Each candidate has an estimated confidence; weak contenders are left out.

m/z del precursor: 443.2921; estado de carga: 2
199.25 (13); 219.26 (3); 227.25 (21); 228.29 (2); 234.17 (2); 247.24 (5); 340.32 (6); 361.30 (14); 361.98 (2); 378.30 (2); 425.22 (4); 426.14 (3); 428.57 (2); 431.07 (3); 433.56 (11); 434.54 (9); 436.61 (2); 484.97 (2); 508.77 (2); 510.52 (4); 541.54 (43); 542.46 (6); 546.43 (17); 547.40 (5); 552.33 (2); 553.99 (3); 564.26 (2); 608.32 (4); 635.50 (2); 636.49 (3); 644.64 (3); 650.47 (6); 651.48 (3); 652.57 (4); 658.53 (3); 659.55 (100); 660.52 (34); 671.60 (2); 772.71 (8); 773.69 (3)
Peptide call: ILLIQASK
Certainty: 99%
Modifications: none
Chemical formula: C41H76N10O11
Calculated mass: 884.5695 Da
Mass error: +0.2 ppm
Cleavages seen: 4 of 7
Observed mass: 884.570 Da
Stretches of unproven order: I4-A6, S7-K8
Fragment assignments:
199.25 (13) [a2]; 219.26 (3) [unassigned]; 227.25 (21) [b2]; 228.29 (2) [unassigned]; 234.17 (2) [y2]; 247.24 (5) [unassigned]; 340.32 (6) [b3]; 361.30 (14) [unassigned]; 361.98 (2) [unassigned]; 378.30 (2) [unassigned]; 425.22 (4) [unassigned]; 426.14 (3) [unassigned]; 428.57 (2) [unassigned]; 431.07 (3) [unassigned]; 433.56 (11) [unassigned]; 434.54 (9) [unassigned]; 436.61 (2) [unassigned]; 484.97 (2) [unassigned]; 508.77 (2) [unassigned]; 510.52 (4) [unassigned]; 541.54 (43) [unassigned]; 542.46 (6) [unassigned]; 546.43 (17) [y5]; 547.40 (5) [y5 13C]; 552.33 (2) [unassigned]; 553.99 (3) [unassigned]; 564.26 (2) [unassigned]; 608.32 (4) [unassigned]; 635.50 (2) [b6-NH3]; 636.49 (3) [unassigned]; 644.64 (3) [unassigned]; 650.47 (6) [unassigned]; 651.48 (3) [unassigned]; 652.57 (4) [b6]; 658.53 (3) [unassigned]; 659.55 (100) [y6]; 660.52 (34) [y6 13C]; 671.60 (2) [unassigned]; 772.71 (8) [y7]; 773.69 (3) [y7 13C]

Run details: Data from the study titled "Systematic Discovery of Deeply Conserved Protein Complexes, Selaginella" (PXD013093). The specimen is from Selaginella moellendorffii. Recorded for this sample: run type: fraction series; material: green tissue; extract: native protein extract, size exclusion chromatography; fraction: SEC fraction 06. The digestion used trypsin. MS instrument: Orbitrap Fusion Lumos. Fragment tolerance: 0.5 m/z.